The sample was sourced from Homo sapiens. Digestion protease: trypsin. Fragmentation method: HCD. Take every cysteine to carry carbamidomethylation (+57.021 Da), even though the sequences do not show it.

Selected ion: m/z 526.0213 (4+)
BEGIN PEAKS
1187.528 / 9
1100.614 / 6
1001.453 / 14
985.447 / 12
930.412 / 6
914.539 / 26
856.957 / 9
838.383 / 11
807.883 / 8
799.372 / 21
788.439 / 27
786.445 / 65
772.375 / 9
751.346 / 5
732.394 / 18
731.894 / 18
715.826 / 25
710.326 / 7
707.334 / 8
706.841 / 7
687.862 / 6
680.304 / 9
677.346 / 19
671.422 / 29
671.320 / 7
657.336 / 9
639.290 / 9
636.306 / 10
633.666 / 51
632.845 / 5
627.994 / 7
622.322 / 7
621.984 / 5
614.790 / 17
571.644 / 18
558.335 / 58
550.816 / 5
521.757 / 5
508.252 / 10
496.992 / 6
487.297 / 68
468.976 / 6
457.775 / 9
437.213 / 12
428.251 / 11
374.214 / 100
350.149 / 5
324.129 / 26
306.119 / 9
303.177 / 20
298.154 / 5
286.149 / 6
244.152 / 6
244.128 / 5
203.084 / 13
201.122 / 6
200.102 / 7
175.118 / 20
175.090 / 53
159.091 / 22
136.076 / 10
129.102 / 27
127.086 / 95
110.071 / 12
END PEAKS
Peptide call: AMGEHLAQYWKDIAIAQR
Match probability: 99%
Runners-up: none
Theoretical neutral mass: 2100.0575 Da
Mass error: -0.7 ppm
Matched intensity: 76%
Bond coverage: 16 of 17
Protein match: ATPase MORC2 (MORC2, Q9Y6X9)
Precursor neutral mass: 2100.056 Da
Residues whose order the peaks leave open: G3-E4
Ions assigned: 374.214 is y3 | 487.297 is y4 | 786.445 is y7 | 558.335 is y5 | 175.090 is a2 | 633.666 is y16^3 | 671.422 is y6 | 788.439 is y13^2 | 914.539 is y8 | 324.129 is internal-GEH | 715.826 is b12^2 | 159.091 is imm(W) | 799.372 is b14-NH3^2 | 175.118 is y1 | 303.177 is y2 | 677.346 is y17^3 | 732.394 is y12^2 isotope | 731.894 is y12^2 | 571.644 is y14^3 | 1001.453 is b9 | 203.084 is b2 | 110.071 is imm(H) | 437.213 is internal-GEHL | 428.251 is internal-KDIA | 838.383 is b8 | 136.076 is imm(Y) | 856.957 is y14^2 | 772.375 is b13^2 | 457.775 is y8^2 | 639.290 is b6 | 1187.528 is b10 | 306.119 is internal-GEH-H2O | 807.883 is b14^2 | 710.326 is b7 | 200.102 is internal-AQ | 687.862 is y11-NH3^2 | 286.149 is y2-NH3 | 244.152 is y4^2 | 1100.614 is y9 | 244.128 is internal-KD | 350.149 is internal-YW | 550.816 is y9^2